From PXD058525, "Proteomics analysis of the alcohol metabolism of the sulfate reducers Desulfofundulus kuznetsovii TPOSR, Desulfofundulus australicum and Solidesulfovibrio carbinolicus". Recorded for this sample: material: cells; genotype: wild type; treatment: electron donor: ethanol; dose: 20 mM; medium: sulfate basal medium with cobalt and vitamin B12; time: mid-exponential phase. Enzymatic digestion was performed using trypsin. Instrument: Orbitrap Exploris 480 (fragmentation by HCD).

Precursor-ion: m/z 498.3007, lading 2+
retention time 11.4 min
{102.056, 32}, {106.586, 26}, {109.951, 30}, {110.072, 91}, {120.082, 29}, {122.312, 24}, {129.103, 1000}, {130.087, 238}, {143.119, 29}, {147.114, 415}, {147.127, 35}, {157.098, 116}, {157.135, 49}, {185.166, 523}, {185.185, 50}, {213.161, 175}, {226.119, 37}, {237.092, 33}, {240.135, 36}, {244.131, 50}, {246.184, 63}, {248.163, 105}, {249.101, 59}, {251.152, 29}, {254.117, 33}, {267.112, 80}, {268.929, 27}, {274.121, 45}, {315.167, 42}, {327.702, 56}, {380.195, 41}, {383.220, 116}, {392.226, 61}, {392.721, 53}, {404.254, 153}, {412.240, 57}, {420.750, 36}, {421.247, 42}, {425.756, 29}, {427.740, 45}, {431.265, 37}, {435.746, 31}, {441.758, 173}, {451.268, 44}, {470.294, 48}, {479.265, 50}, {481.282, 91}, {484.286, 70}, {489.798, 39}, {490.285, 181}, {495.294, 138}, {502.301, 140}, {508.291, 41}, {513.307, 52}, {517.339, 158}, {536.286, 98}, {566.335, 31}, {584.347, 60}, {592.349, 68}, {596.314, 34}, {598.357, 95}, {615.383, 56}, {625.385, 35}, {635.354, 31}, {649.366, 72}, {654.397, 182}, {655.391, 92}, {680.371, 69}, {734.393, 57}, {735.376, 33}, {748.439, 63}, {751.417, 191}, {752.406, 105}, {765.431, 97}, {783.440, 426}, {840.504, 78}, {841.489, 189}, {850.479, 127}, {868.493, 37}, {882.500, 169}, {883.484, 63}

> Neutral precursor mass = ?
Evaluating 2 × (m/z − 1.00728) gives 994.587 Da.

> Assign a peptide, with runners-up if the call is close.
LVEHLGVTK
Chance of being right: 0.99

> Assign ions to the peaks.
147.114 [y(1)], 248.163 [y(2)], 404.254 [y(4)], 517.339 [y(5)], 654.397 [y(6)], 327.702 [y(6)++], 783.440 [y(7)], 392.226 [y(7)++], 882.500 [y(8)], 441.758 [y(8)++], 213.161 [b(2)], 479.265 [b(4)], 240.135 [b(4)++], 592.349 [b(5)], 649.366 [b(6)], 748.439 [b(7)], 129.103 [y(1)-H2O], 130.087 [y(1)-NH3], 765.431 [y(7)-H2O], 383.220 [y(7)-H2O++], 185.166 [a(2)], 451.268 [a(4)], 157.098 [internal GV], 249.101 [internal EH-H2O], 251.152 [internal HL], 267.112 [internal EH], 380.195 [internal EHL], 102.056 [immonium E], 110.072 [immonium H]

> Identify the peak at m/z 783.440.
m/z 783.440 is labelled y(7), which refers to the last 7 residues (EHLGVTK), charge 1+.